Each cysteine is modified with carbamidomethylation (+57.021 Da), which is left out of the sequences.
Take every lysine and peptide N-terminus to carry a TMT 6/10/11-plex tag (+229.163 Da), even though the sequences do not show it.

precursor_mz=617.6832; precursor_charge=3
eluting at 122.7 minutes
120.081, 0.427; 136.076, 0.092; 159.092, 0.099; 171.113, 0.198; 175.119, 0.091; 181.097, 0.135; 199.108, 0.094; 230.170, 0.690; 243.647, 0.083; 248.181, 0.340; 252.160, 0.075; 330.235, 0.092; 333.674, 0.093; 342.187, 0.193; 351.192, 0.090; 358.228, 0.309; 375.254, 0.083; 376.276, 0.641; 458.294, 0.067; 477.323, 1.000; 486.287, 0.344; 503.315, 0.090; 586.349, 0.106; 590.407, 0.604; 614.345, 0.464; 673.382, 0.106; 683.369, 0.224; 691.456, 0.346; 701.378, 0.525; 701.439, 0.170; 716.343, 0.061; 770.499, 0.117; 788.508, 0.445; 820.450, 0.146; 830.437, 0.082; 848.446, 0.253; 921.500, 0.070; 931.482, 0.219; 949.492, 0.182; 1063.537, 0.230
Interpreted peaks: y1 (376.276), y2 (477.323), y3 (590.407), y4 (691.456), y5 (788.508), b1 (358.228), b2 (486.287), b3 (614.345), b4 (701.378), b5 (848.446), b6 (949.492), b7 (1063.537), y5-H2O (770.499), b5-H2O (830.437), b6-H2O (931.482), a1 (330.235), a2 (458.294), a3 (586.349), a4 (673.382), a5 (820.450), a6 (921.500), internal PT-CO (171.113), internal PT-H2O (181.097), internal PT (199.108), imm. F (120.081), intact tag (230.170)
Leading candidate: QQQSFTNPTLTK 99%
Theoretical neutral mass: 1850.0304 Da | Precursor error: -1.4 ppm | Share of listed intensity explained: 82% | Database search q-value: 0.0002 | From protein: Peroxisomal membrane protein PEX13 (PEX13, Q92968) | Residues: 351-362 | Observed mass: 1850.028 Da

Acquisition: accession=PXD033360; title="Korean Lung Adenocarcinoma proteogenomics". The specimen is from Homo sapiens. Sample details: material: lung tissue; clinical group: never-smoker lung adenocarcinoma without EGFR or ALK alteration; extract: tryptic peptides, high-pH reversed-phase fraction, global proteome; fraction: 1. The digestion used trypsin. Tandem mass spectra were obtained on Q Exactive by means of HCD fragmentation.